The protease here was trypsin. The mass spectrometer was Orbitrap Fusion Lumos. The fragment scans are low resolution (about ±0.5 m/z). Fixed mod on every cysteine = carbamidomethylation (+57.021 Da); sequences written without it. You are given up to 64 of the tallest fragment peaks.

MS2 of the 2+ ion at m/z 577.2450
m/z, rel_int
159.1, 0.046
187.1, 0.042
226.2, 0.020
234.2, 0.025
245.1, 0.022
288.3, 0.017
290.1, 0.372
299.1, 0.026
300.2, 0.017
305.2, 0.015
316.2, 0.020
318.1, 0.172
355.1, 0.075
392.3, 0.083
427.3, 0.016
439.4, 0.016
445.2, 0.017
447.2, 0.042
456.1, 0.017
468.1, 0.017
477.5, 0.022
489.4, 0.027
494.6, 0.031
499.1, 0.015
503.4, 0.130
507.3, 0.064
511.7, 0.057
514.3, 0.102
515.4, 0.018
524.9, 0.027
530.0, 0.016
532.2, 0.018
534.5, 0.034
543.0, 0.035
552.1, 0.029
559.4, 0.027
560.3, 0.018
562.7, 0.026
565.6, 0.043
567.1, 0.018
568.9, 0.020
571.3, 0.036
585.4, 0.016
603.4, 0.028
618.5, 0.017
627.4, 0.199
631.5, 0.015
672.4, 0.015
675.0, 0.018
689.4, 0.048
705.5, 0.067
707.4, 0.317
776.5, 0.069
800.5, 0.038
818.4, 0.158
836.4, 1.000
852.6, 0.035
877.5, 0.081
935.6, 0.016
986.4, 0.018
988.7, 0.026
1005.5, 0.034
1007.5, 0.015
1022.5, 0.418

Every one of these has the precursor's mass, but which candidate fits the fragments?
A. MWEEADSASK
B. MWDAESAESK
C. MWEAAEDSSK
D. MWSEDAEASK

A fits best. How many b and y ions does each candidate match? 12 for A, 6 for B, 9 for C and 8 for D.

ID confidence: 0.99
Ions assigned: {"y(2) +SK": 234.2, "y(3) +A": 305.2, "y(4) +S": 392.3, "y(5) +D": 507.3, "y(7) +EA": 707.4, "y(8) +E": 836.4, "y(9) +W": 1022.5, "b(2) +MW": 318.1, "b(3) +E": 447.2, "y(5)-H2O": 489.4, "y(7)-H2O": 689.4, "y(8)-H2O": 818.4, "y(9)-NH3": 1005.5, "a(2)": 290.1, "Imm-W": 159.1}